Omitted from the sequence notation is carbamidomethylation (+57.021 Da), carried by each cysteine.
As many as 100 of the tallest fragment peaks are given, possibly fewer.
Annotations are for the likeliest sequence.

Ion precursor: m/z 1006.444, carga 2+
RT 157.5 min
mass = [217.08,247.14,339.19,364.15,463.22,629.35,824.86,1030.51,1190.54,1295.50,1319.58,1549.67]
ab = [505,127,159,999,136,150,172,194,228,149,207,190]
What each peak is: y5 = 629.35; y10 = 1030.51; y11 +C = 1190.54; y12 +E = 1319.58; y14 +TE = 1549.67; b2 +SE = 217.08; b3 +F = 364.15; b4 +V = 463.22; internal-FV = 247.14
Suggested sequence: SEFVTEECGGEGTHGFLR (high, 90%)
Modified residues: only the fixed ones; Formula: C85H126N24O31S; Monoisotopic mass: 2010.8742 Da; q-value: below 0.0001

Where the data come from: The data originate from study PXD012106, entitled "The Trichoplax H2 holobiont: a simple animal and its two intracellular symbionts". Species sampled: Trichoplax sp. H2. Recorded for this sample: material: whole animals. Protein digestion was performed with trypsin. The measurements used Q Exactive as the mass spectrometer and HCD for fragmentation.